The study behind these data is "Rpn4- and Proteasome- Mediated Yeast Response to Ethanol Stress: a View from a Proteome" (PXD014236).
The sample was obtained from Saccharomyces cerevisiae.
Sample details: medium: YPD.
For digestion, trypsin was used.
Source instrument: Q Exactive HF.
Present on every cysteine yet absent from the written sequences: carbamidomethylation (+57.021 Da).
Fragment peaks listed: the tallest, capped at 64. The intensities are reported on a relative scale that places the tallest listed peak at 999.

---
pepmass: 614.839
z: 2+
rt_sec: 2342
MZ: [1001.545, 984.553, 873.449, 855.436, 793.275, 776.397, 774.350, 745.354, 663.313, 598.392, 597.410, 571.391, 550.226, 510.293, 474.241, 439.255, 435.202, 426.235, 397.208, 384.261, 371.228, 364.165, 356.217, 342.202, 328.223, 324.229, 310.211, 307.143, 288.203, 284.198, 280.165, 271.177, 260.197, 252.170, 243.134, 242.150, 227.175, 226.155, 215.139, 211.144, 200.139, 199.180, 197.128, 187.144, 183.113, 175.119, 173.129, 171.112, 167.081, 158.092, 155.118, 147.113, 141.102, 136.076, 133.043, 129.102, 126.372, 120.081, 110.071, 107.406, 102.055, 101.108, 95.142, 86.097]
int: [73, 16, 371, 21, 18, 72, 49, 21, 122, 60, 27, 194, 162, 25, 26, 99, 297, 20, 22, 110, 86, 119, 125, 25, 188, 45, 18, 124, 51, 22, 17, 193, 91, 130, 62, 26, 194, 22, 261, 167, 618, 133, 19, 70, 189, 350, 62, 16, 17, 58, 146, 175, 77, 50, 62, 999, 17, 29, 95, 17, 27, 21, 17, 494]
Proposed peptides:
  NIKPLLDAGCK (confident)
PTMs: only the fixed ones | Theoretical neutral mass: 1227.6645 Da | Intensity explained: 52% | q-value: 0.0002 | From protein: Suppressor of kinetochore protein 1 (SKP1, P52286) | Location: 142-152 | Neutral mass: 1227.663 Da | Cleavage: one end was not made by the enzyme
Peak labels: 147.113 y1 | 307.143 y2 | 364.165 y3 | 435.202 y4 | 550.226 y5 | 663.313 y6 | 776.397 y7 | 873.449 y8 | 1001.545 y9 | 129.102 y1-H2O | 855.436 y8-H2O | 200.139 a2 | 324.229 int. PLL | 342.202 int. LLD | 439.255 int. PLLD | 510.293 int. PLLDA | 86.097 immonium L/I | 101.108 immonium K | 133.043 immonium C(cam)